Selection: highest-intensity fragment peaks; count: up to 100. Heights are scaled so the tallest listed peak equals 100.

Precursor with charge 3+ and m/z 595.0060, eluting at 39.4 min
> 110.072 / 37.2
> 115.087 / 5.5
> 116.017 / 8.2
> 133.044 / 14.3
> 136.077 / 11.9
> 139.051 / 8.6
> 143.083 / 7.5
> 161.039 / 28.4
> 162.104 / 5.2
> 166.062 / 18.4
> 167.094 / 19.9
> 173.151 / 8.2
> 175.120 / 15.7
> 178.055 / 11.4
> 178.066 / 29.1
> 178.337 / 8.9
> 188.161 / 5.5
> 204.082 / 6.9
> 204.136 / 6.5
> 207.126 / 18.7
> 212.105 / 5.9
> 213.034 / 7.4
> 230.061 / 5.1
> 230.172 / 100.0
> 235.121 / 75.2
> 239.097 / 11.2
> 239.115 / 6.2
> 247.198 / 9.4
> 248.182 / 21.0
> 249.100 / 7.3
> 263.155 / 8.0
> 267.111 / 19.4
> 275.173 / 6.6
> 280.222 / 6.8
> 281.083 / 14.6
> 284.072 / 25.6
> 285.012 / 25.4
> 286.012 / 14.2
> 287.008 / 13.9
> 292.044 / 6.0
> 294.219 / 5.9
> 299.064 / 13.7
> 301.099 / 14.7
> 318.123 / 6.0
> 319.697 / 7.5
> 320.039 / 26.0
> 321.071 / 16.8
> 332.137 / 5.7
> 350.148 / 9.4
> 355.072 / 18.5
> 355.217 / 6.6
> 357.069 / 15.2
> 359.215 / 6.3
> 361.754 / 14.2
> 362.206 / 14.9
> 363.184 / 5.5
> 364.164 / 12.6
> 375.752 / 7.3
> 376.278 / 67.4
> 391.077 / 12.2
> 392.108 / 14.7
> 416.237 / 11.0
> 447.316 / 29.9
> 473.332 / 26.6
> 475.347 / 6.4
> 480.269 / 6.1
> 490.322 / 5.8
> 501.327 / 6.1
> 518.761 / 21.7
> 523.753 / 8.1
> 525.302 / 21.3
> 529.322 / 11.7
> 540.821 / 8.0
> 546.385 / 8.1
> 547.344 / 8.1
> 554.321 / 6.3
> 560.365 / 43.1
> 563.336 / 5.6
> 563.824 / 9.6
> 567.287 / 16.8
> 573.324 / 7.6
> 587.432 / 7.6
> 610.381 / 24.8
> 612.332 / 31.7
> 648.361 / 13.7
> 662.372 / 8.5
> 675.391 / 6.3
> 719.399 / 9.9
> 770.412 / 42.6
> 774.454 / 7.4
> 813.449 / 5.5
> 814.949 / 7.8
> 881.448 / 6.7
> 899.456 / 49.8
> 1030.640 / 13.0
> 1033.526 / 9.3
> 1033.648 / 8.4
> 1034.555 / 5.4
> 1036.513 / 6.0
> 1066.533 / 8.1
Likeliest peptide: (tmt)-K(tmt)YPTC(cam)N(deam)SPK(tmt), probability 75%
Precursor neutral mass: 1781.996 Da
Ions assigned: 230.17 cleaved tag, 376.28 y1, 560.37 y3, 612.33 b6 2+, 473.33 y2, 133.04 Imm-C(cam), 136.08 Imm-Y, 1033.53 y7, 587.43 b1, 375.75 b2 2+, 675.39 y4, 294.22 b1 2+

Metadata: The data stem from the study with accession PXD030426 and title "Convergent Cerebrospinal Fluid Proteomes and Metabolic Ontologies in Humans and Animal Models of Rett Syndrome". Species in the dataset: Homo sapiens and Rattus norvegicus. The protease here was trypsin. Which instrument and fragmentation? Orbitrap Fusion Lumos and HCD.